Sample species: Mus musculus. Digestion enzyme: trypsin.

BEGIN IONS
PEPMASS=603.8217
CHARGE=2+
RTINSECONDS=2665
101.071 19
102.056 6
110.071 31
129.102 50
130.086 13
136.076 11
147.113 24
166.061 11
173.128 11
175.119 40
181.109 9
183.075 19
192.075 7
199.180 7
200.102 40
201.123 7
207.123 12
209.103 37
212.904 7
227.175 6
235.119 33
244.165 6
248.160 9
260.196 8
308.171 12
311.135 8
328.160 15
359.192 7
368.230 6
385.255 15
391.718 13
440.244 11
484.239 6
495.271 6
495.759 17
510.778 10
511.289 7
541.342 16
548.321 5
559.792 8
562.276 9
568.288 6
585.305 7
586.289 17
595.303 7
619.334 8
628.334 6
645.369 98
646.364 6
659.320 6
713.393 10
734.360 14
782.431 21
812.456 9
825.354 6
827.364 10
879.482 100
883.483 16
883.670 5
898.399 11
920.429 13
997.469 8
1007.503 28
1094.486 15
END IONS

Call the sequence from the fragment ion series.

The uncharged mass of the precursor at m/z 603.8217 (2+) is 1205.629 Da.

y series (read from the C-terminus; start 19.018, water plus a proton):
y1 175.119: +156.101 = R
y3 385.255: +210.136 = maybe L/I + P; order not shown
y4 548.321: +163.066 = Y
y5 645.369: +97.048 = P
y6 782.431: +137.062 = H
y7 879.482: +97.051 = P
Going from the last y ion to the whole peptide (MH+): 327.15 = an unassigned stretch

b ions, from the N-terminus, starting at a proton (1.007):
b2 200.102: +199.095 = maybe A + Q; order not shown
b3 328.160: +128.058 = Q
b5 562.276: +234.116 = maybe A + Y, or F + S, or H + P; order not shown
b6 659.320: +97.044 = P

That gives (199.095 Da)QPHPY(210.136 Da)R; these steps do not settle the rest.

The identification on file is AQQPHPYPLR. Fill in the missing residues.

Gap 199.095 -> AQ (199.096)
Gap 210.136 -> PL (210.137)
Peptide mass: 1205.631 Da (calculated).

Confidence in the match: very high
Peak labels: y1 at 175.119 | y3 at 385.255 | y4 at 548.321 | y5 at 645.369 | y6 at 782.431 | y6++ at 391.718 | y7 at 879.482 | y7++ at 440.244 | b2 at 200.102 | b3 at 328.160 | b5 at 562.276 | b6 at 659.320 | y3-NH3 at 368.230 | y8-NH3++ at 495.759 | y9-NH3++ at 559.792 | b2-NH3 at 183.075 | b3-NH3 at 311.135 | precursor-NH3++ at 595.303 | internal PH-CO at 207.123 | internal PH at 235.119 | imm Q at 101.071 | imm H at 110.071 | imm Y at 136.076